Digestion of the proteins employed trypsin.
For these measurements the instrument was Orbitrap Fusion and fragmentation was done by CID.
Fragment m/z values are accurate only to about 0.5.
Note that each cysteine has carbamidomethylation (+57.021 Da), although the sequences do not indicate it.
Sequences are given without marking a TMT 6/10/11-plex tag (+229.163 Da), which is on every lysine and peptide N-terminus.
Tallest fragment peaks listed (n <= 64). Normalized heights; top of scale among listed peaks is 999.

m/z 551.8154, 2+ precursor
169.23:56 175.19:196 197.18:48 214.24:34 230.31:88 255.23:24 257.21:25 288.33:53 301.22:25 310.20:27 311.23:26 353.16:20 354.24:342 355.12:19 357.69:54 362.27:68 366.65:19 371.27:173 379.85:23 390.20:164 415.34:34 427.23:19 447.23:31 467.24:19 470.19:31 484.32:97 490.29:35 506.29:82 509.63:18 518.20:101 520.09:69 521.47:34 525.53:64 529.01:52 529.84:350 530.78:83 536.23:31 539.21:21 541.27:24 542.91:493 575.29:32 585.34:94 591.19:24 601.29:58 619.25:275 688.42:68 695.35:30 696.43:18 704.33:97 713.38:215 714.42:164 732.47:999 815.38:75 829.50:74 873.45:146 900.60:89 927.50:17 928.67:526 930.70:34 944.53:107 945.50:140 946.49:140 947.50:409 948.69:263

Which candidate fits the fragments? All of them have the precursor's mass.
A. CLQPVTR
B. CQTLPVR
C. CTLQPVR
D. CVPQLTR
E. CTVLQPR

B = CQTLPVR. The b and y ions that match come to 5 for A, 12 for B, 8 for C, 6 for D and 6 for E.

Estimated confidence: very high
Peak annotations: 175.19 is y1+, 257.21 is y2-NH3+, 353.16 is y3-H2O+, 354.24 is y3-NH3+, 355.12 is y3-NH3+ iso1, 362.27 is a1+, 371.27 is y3+, 390.20 is b1+, 484.32 is y4+, 490.29 is a2+, 518.20 is b2+, 542.91 is precursor-H2O++, 585.34 is y5+, 591.19 is a3+, 601.29 is b3-H2O+, 619.25 is b3+, 695.35 is y6-H2O+, 704.33 is a4+, 713.38 is y6+, 732.47 is b4+, 829.50 is b5+, 900.60 is a6+, 928.67 is b6+